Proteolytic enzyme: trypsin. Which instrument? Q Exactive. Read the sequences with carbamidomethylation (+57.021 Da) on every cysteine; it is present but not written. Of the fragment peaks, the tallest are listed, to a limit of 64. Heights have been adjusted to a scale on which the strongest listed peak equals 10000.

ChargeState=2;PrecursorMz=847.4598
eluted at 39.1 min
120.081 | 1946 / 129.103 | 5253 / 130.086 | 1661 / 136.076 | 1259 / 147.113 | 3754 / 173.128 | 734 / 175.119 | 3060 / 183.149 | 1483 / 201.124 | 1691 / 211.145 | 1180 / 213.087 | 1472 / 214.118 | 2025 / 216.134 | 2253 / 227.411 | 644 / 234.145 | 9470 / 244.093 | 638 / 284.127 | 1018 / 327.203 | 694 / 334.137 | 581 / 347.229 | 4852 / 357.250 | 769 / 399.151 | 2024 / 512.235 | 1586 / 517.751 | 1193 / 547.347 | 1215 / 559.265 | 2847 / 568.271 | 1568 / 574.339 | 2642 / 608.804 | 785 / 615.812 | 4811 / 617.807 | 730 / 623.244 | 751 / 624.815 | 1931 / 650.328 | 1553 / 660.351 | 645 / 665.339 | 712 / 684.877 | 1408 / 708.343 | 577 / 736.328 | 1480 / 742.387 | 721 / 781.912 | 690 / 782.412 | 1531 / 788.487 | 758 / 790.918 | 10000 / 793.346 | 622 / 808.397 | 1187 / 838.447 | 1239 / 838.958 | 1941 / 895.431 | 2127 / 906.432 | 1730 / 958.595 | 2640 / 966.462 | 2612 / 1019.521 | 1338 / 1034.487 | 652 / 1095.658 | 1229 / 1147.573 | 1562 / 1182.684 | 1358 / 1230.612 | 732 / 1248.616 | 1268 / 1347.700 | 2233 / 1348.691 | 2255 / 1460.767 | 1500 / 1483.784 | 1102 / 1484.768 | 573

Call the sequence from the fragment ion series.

The precursor ion (m/z 847.4598, charge 2+) has a neutral mass of 1692.905 Da.

y series, C-terminal end first, starting from the mass of water plus a proton (19.018):
y1 147.113: +128.095 = K
y2 234.145: +87.032 = S
y3 347.229: +113.084 = L/I
y5 547.347: +200.118 = a gap that fits L/I + S, or T + V (order open)
y7 788.487: +241.140 = a gap that fits L/I + Q (order open)
y9 958.595: +170.108 = a gap that fits A + V, or G + L/I (order open)
y10 1095.658: +137.063 = H
y11 1182.684: +87.026 = S
y 1483.784: +301.100 = a gap that fits D + W (order open)
Spacing between the final y ion and MH+: 210.13 = a gap that fits L/I + P (order open)

b series, N-terminal residue first, counted from a proton (1.007):
b2 211.145: +210.138 = a gap that fits L/I + P (order open)
b 512.235: +301.090 = a gap that fits D + W (order open)
b 736.328: +224.093 = a gap that fits H + S (order open)
b 793.346: +57.018 = G
b 906.432: +113.086 = L/I
b 1019.521: +113.089 = L/I
b 1147.573: +128.052 = Q
b 1248.616: +101.043 = T
b 1347.700: +99.084 = V
b 1460.767: +113.067 = L/I
MH+ less water exceeds the last b ion by 215.13, corresponding to a gap that fits K + S (order open)

That gives (210.138 Da)(301.090 Da)SHGLLQTVLSK; these steps do not settle the rest. L = Leu or Ile.

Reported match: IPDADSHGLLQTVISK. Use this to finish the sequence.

210.138 = IP (calculated 210.137)
301.090 = DAD (calculated 301.091)
The peptide's calculated mass is 1692.905 Da.

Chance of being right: 99%
Assigned peaks:
y1-H2O: 129.103
y1-NH3: 130.086
y1: 147.113
internal TV-CO: 173.128
a2: 183.149
internal TV: 201.124
b2: 211.145
internal PD: 213.087
y2-H2O: 216.134
y2: 234.145
y3: 347.229
internal PDAD: 399.151
b5: 512.235
y5: 547.347
b12-H2O^2+: 615.812
internal PDADSH: 623.244
b12^2+: 624.815
b13-H2O^2+: 665.339
y13^2+: 684.877
b7: 736.328
y14^2+: 742.387
y15-H2O^2+: 781.912
y15-NH3^2+: 782.412
y7: 788.487
y15^2+: 790.918
b8: 793.346
p-H2O^2+: 838.447
b9: 906.432
y9: 958.595
b10: 1019.521
y10: 1095.658
b11: 1147.573
y11: 1182.684
b12-H2O: 1230.612
b12: 1248.616
b13: 1347.700
b14: 1460.767
y14: 1483.784